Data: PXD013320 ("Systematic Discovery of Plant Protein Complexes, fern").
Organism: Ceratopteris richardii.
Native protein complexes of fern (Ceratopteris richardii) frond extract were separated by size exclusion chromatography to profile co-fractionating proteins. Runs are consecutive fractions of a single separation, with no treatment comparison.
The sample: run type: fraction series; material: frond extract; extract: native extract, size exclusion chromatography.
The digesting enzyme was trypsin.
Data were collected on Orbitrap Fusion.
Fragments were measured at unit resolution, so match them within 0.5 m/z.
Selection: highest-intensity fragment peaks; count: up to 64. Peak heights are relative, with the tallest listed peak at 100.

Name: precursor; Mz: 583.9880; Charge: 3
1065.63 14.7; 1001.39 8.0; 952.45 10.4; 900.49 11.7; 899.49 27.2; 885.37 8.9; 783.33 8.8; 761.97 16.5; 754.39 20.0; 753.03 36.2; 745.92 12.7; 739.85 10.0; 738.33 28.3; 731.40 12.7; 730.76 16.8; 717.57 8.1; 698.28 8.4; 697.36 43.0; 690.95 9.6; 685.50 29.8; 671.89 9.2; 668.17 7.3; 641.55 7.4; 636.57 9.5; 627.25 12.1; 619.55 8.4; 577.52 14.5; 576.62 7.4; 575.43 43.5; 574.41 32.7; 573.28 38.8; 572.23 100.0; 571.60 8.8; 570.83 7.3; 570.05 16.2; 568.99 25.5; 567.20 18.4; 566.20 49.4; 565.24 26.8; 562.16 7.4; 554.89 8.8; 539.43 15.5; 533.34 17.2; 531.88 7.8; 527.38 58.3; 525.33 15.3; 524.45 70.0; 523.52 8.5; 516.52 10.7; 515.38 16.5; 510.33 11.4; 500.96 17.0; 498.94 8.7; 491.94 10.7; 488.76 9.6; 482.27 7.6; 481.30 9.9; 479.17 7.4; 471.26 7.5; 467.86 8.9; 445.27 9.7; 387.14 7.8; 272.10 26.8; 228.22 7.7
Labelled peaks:
272.10,y2 +PR
387.14,y3 +D
515.38,y4 +Q
572.23,y5 +G
899.49,y8 +TLI
498.94,y9^2 +P
527.38,y10^2 +G
761.97,y14^2
228.22,b2 +NI
471.26,b4 +NE
697.36,b6 +II
754.39,b7 +G
952.45,b9 +PT
1065.63,b10 +L
533.34,b10^2
739.85,b14^2
753.03,y14-H2O^2
566.20,b5-H2O
467.86,b9-H2O^2
524.45,b10-H2O^2
567.20,b5-H2O isotope
573.28,y5 isotope
698.28,b6 isotope
900.49,y8 isotope
Likeliest peptide: NINEIIGPTLIGQDPR (firm, 99%)
Mods: none
Chemical formula: C76H128N22O25
Precursor error: +0.0 ppm
Intensity explained: 54%
Cleavages seen: 11 of 15
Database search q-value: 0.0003
Protein: phosphopyruvate hydratase (KP509_08G051400, A0A8T2UCE3)
Residues: 129-144
Residues whose order the peaks leave open: N1-I2, N3-E4, P15-R16